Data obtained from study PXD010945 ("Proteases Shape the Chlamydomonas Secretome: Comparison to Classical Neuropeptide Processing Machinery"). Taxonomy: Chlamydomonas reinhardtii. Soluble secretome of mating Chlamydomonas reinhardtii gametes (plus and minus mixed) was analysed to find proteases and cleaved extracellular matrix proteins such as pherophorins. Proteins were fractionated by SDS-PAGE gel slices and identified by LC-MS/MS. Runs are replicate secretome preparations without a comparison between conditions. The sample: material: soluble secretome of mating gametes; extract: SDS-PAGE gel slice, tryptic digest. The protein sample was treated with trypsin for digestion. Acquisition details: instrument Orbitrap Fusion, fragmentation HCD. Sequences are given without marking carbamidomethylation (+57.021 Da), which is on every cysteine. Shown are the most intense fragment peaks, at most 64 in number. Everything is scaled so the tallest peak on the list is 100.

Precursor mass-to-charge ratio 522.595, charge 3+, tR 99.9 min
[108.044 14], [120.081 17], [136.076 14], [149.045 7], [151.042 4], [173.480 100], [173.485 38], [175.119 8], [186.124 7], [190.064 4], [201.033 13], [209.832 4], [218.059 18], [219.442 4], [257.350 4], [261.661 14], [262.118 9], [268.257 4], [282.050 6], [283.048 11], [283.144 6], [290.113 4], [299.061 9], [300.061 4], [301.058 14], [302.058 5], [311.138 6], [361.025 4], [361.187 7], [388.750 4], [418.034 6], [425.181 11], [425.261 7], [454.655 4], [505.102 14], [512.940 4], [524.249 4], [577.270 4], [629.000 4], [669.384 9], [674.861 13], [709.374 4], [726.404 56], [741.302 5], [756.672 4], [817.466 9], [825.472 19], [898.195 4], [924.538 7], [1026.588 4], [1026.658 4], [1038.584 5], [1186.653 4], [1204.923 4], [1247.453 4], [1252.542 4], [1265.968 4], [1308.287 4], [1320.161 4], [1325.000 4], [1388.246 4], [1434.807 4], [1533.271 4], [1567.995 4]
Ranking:
  GCYFNVVGFPLHR	99%
Monoisotopic mass: 1564.7609 Da; Bonds covered: 9 of 12; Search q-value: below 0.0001; From protein: Maf-like protein (CHLRE_05g243451v5, A0A2K3DSC0); Location: 188-200; Residues the ladder does not order: G1-C2, Y3-F4, L11-H12
Peak labels: 120.081 (immonium F), 136.076 (immonium Y), 175.119 (y(1)), 190.064 (a(2)), 218.059 (b(2)), 261.661 (y(4)²⁺), 361.187 (int(FNV)), 425.181 (int(YFN)), 425.261 (y(3)), 524.249 (int(YFNV)), 669.384 (y(5)), 674.861 (y(11)²⁺), 709.374 (y(6)-NH3), 726.404 (y(6)), 741.302 (b(6)), 825.472 (y(7)), 924.538 (y(8)), 1038.584 (y(9))